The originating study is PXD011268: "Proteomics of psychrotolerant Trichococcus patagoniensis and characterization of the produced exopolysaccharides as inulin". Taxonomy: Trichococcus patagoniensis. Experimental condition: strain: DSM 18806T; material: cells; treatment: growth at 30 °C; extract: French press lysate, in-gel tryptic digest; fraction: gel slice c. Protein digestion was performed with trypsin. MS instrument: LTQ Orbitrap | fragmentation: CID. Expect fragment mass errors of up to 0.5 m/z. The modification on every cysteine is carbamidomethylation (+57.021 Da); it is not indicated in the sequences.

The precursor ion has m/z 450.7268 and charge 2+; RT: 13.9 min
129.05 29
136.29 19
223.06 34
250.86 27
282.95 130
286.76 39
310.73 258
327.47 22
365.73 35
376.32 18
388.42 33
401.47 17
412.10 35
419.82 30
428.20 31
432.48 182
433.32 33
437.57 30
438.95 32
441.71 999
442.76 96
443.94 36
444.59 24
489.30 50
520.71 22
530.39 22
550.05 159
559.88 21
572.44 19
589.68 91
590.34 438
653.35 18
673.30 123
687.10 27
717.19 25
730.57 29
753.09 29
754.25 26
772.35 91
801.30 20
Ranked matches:
  FYTTGSPK (prob. 99%)
Modifications: none; Elemental formula: C42H61N9O13; Monoisotopic mass: 899.4389 Da; Backbone bonds with an ion: 2 of 7; From protein: Glutamate racemase (murI, A0A2T5IKJ9); Taxon: Trichococcus patagoniensis; Precursor neutral mass: 899.439 Da; Stretches of unproven order: F1-Y2, T4-K8
Ions assigned: 129.05 (y1-H2O), 282.95 (a2), 412.10 (b3), 441.71 (p-H2O++), 489.30 (y5), 590.34 (y6)